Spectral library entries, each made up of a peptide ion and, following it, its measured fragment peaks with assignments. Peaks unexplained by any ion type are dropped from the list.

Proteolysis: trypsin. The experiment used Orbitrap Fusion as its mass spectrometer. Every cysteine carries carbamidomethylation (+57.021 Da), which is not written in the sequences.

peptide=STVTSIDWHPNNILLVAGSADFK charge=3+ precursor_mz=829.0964
mz:120.081 ab:363 <imm(F)>
mz:129.102 ab:334 <y1-H2O>
mz:130.086 ab:121 <y1-NH3>
mz:147.113 ab:238 <y1>
mz:159.092 ab:175 <imm(W)>
mz:161.092 ab:387 <a2>
mz:171.076 ab:400 <b2-H2O>
mz:173.128 ab:226 <internal TV-CO>
mz:183.113 ab:160 <internal TV-H2O>
mz:189.087 ab:643 <b2>
mz:201.123 ab:256 <internal TV>
mz:270.144 ab:905 <b3-H2O>
mz:277.154 ab:320 <y2-NH3>
mz:288.155 ab:121 <b3>
mz:294.181 ab:793 <y2>
mz:316.150 ab:152 <internal SID>
mz:324.146 ab:204 <internal WH>
mz:326.145 ab:158 <internal PNN>
mz:409.207 ab:276 <y3>
mz:417.195 ab:134 <internal TSID>
mz:439.227 ab:140 <internal PNNI>
mz:567.278 ab:196 <y5>
mz:624.301 ab:660 <y6>
mz:695.335 ab:1000 <y7>
mz:794.405 ab:674 <y8>
mz:907.488 ab:515 <y9>
mz:1020.573 ab:480 <y10>
mz:1049.036 ab:172 <y19++>
mz:1458.790 ab:663 <y14>
ID confidence: 0.99

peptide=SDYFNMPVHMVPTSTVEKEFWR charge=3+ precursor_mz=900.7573
mz:120.080 ab:120 <imm(F)>
mz:136.076 ab:1000 <imm(Y)>
mz:169.133 ab:60 <internal PV-CO>
mz:171.113 ab:72 <internal PT-CO>
mz:175.071 ab:65 <a2>
mz:175.119 ab:106 <y1>
mz:197.128 ab:53 <internal PV>
mz:199.107 ab:48 <internal PT>
mz:203.066 ab:154 <b2>
mz:246.090 ab:51 <internal NM>
mz:262.118 ab:88 <internal FN>
mz:269.106 ab:127 <internal HM>
mz:283.144 ab:117 <internal YF-CO>
mz:311.139 ab:54 <internal YF>
mz:334.187 ab:199 <internal PVH>
mz:361.196 ab:47 <y2>
mz:366.129 ab:409 <b3>
mz:368.175 ab:183 <internal VHM>
mz:425.182 ab:174 <internal YFN>
mz:438.720 ab:48 <y6-H2O++>
mz:465.227 ab:392 <internal MPVH>
mz:485.202 ab:92 <a4>
mz:508.265 ab:175 <y3>
mz:513.198 ab:100 <b4>
mz:564.296 ab:376 <internal PVHMV>
mz:591.301 ab:106 <y9++>
mz:610.213 ab:66 <b5-NH3>
mz:627.239 ab:93 <b5>
mz:637.310 ab:192 <y4>
mz:641.826 ab:86 <y10++>
mz:690.351 ab:423 <y11++>
mz:739.889 ab:71 <y12++>
mz:740.386 ab:119 <y12++ isotope>
mz:758.282 ab:125 <b6>
mz:765.404 ab:260 <y5>
mz:833.406 ab:79 <y20+++>
mz:873.937 ab:181 <y14++>
mz:874.439 ab:249 <y14++ isotope>
mz:876.442 ab:51 <y6-H2O>
mz:894.447 ab:381 <y6>
mz:971.993 ab:205 <y16++>
mz:972.498 ab:314 <y16++ isotope>
mz:993.516 ab:169 <y7>
mz:1037.511 ab:50 <y17++>
mz:1038.016 ab:96 <y17++ isotope>
mz:1091.467 ab:62 <b9>
mz:1094.552 ab:225 <y8>
mz:1164.574 ab:58 <y9-NH3>
mz:1168.072 ab:51 <y19++>
mz:1181.595 ab:148 <y9>
mz:1222.500 ab:128 <b10>
mz:1282.638 ab:85 <y10>
mz:1321.574 ab:113 <b11>
mz:1361.690 ab:79 <y11-H2O>
mz:1379.695 ab:924 <y11>
mz:1478.762 ab:130 <y12>
mz:1609.809 ab:111 <y13>
ID confidence: 0.99